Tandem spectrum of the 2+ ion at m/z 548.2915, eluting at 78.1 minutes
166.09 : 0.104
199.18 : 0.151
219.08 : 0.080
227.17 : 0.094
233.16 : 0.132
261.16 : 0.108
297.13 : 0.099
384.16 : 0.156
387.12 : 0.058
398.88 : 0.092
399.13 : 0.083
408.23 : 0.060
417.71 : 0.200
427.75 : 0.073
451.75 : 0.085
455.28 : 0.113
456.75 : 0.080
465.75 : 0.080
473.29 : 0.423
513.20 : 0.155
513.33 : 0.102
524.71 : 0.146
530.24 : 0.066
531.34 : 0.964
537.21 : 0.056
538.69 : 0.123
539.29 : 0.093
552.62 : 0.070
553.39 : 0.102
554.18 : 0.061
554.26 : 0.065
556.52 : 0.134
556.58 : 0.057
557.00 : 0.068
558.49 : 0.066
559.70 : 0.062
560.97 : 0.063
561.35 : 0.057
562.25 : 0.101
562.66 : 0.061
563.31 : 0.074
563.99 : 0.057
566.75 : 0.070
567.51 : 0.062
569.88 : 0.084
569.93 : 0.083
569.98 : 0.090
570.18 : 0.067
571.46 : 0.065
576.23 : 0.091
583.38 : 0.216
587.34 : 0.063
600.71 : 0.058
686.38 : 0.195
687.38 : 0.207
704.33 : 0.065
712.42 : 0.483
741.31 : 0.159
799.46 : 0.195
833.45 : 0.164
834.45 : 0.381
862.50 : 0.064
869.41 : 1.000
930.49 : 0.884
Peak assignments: 869.41 (y7), 930.49 (b8), 712.42 (b6), 583.38 (b5), 799.46 (b7), 741.31 (y6), 384.16 (y3), 513.20 (y4), 199.18 (a2), 166.09 (y1), 297.13 (y2), 227.17 (b2), 539.29 (p-H2O²⁺), 465.75 (b8²⁺), 456.75 (b8-H2O²⁺), 219.08 (SM internal)
Candidates:
- LIKDLESMF (confidence 0.99)
Mods: none; Formula: C50H82N10O15S; Calculated mass: 1094.5682 Da; Precursor error: +0.2 ppm; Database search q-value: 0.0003; Protein: EF-hand domain-containing protein D1 (EFHD1, Q9BUP0); Residues whose order the peaks leave open: D4-L5

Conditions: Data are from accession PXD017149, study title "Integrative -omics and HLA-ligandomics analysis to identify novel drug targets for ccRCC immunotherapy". Taxon: Homo sapiens. Recorded for this sample: material: tumor tissue; clinical group: clear cell renal cell carcinoma; extract: HLA class I peptides (W6/32 immunoprecipitation). The peptides went into the measurement without being digested by a protease. Peptides were fragmented with CID and the spectra were recorded on LTQ Orbitrap.